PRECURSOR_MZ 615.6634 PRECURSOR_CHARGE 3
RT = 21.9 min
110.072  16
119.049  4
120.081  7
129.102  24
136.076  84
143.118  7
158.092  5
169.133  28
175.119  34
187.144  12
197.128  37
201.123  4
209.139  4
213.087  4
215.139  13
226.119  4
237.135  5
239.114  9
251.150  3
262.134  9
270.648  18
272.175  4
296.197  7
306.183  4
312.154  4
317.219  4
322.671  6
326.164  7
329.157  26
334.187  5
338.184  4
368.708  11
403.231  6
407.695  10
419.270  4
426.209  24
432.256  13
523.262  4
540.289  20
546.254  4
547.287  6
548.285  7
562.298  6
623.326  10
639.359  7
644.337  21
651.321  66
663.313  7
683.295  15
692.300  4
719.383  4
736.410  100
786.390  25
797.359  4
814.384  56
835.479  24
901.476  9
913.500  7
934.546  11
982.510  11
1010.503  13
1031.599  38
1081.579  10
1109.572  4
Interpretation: (+57.02)-RDPPQYPVVPVHLDR
Match probability: 70%
Other candidates: none close
Explained peaks: [(736.410, "y6"), (136.076, "imm Y"), (651.321, "b5"), (814.384, "b6"), (1031.599, "y9"), (197.128, "int PV"), (175.119, "y1"), (169.133, "int PV-CO"), (329.157, "b2"), (786.390, "a6"), (426.209, "b3"), (835.479, "y7"), (540.289, "y4"), (270.648, "y4++"), (110.072, "imm H"), (1010.503, "b8"), (368.708, "y6++"), (982.510, "a8"), (934.546, "y8"), (407.695, "b6++"), (623.326, "a5"), (1081.579, "a9"), (262.134, "b4++"), (639.359, "y5"), (296.197, "int PVV"), (326.164, "b5++"), (562.298, "int PVHLD"), (403.231, "y3"), (237.135, "int VH"), (158.092, "y1-NH3"), (334.187, "int PVH"), (226.119, "int PQ"), (523.262, "b4"), (209.139, "int VH-CO"), (797.359, "b6-NH3"), (719.383, "y6-NH3"), (1109.572, "b9"), (213.087, "int DP"), (251.150, "int HL")]

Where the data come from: Taxonomy: Homo sapiens. Experimental condition: material: sputum. Digestion was done with trypsin. Run on Q Exactive HF.